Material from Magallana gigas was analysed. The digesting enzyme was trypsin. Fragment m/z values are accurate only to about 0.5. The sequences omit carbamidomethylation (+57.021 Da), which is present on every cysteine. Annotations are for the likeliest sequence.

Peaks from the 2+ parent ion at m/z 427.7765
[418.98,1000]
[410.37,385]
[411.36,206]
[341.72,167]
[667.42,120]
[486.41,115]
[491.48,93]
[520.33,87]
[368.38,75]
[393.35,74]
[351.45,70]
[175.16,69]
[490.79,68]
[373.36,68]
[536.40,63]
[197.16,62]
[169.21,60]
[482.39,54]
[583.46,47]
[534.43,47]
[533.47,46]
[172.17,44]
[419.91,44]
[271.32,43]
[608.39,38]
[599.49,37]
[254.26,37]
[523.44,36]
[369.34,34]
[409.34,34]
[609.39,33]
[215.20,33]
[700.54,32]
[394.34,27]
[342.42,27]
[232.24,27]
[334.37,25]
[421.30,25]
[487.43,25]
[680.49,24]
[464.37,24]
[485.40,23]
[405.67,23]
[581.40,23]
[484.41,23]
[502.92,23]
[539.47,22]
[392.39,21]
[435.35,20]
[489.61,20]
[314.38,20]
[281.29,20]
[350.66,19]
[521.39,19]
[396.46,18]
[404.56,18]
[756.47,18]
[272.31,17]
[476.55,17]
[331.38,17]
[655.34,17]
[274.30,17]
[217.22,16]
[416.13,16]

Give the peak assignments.
175.16	y1
373.36	y3
486.41	y4
599.49	y5
700.54	y6
482.39	b5
581.40	b6
680.49	b7
341.72	y6-H2O^2
464.37	b5-H2O
418.98	parent-H2O^2
487.43	y4+i

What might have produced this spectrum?
GPTLLVVR 99%

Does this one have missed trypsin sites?
The peptide contains none.

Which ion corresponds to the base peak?
m/z 418.98 corresponds to parent-H2O^2, i.e. the whole peptide after loss of water.

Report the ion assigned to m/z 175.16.
m/z: 175.16 | Ion: y1 | Description: the last residue (R), charge 1+

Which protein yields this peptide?
MTOR-associated protein MEAK7 (CGI_10017707, K1P2C3), residues 268 to 275; it is shared, with other genes numbering 1.